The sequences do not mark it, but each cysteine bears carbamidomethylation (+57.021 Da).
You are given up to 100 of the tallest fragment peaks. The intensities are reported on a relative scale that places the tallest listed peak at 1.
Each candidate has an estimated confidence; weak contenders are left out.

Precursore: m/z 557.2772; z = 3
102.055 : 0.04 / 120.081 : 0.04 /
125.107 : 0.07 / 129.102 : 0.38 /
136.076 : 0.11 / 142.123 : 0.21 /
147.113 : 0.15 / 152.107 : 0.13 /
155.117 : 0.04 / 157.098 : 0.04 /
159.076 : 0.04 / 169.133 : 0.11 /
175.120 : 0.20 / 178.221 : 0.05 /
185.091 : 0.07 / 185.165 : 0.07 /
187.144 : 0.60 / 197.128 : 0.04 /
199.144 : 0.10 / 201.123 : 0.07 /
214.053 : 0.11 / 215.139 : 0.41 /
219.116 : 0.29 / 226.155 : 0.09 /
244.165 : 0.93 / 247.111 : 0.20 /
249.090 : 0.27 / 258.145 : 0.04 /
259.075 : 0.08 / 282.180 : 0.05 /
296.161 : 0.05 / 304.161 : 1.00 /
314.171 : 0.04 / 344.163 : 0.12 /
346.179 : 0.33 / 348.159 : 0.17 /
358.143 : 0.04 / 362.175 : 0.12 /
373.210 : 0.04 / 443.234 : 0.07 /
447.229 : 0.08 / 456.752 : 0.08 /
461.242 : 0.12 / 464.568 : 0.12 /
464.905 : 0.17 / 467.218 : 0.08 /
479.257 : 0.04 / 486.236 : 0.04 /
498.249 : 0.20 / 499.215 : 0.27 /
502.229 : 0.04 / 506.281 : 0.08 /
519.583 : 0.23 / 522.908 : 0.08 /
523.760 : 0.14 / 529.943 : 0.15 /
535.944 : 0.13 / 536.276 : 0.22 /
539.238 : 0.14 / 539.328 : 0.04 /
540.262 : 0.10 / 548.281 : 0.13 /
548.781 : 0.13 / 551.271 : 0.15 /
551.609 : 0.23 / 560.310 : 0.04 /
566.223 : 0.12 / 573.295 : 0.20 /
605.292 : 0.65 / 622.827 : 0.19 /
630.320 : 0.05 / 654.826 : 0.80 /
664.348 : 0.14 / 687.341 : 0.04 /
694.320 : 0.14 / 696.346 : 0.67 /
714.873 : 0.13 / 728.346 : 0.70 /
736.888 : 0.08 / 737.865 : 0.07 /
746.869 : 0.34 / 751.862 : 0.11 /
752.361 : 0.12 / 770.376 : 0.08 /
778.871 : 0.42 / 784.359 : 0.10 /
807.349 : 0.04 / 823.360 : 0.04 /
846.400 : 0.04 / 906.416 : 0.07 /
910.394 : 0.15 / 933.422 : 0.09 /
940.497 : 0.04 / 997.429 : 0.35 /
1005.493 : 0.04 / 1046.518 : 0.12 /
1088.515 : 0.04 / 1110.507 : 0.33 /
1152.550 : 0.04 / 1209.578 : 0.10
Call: LTM[Oxidation]VVLSSEKM[Oxidation]DER 0.99
Modified residues: oxidation on M3 and oxidation on M11 | Chemical formula: C68H120N18O26S2 | Theoretical neutral mass: 1668.8063 Da | Precursor error: +2.1 ppm | Explained intensity: 66% | Bond coverage: 12 of 13 | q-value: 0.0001 | Neutral mass: 1668.810 Da | Residues the ladder does not order: M11-D12
Fragment assignments: 304.161 y2 | 654.826 y11++ | 728.346 y12++ | 696.346 y12-CH4SO++ | 605.292 y10++ | 187.144 a2 | 778.871 y13++ | 215.139 b2 | 997.429 y8 | 746.869 y13-CH4SO++ | 1110.507 y9 | 346.179 int(M[Oxidation]VV) | 219.116 int(M[Oxidation]V-CO) | 499.215 y8++ | 249.090 int(TM[Oxidation]) | 519.583 y13+++ | 551.609 parent-H2O+++ isotope | 536.276 parent-CH4SO+++ isotope | 573.295 y10-CH4SO++ | 247.111 int(M[Oxidation]V) | 175.120 y1 | 622.827 y11-CH4SO++ | 348.159 int(TM[Oxidation]V) | 551.271 parent-H2O+++ | 910.394 y7 | 694.320 y5 | 535.944 parent-CH4SO+++ | 344.163 b3-H2O | 1046.518 y9-CH4SO | 362.175 b3 | 566.223 y4 | 461.242 b4 | 199.144 int(VV) | 1209.578 y10 | 933.422 y8-CH4SO | 447.229 int(TM[Oxidation]VV) | 467.218 y8-CH4SO++ | 443.234 b4-H2O | 201.123 int(LS) | 630.320 y5-CH4SO | 560.310 b5 | 846.400 y7-CH4SO | 823.360 y6 | 197.128 b2-H2O | 502.229 y4-CH4SO | 258.145 int(EK) | 102.055 imm. E

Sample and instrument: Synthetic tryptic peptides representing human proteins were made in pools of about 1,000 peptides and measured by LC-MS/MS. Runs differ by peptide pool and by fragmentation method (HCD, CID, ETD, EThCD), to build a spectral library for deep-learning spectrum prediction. Conditions of this sample: run type: standard; material: synthetic tryptic peptide pool. Setup: Orbitrap Fusion ETD, HCD. The sample consists of synthetic peptides.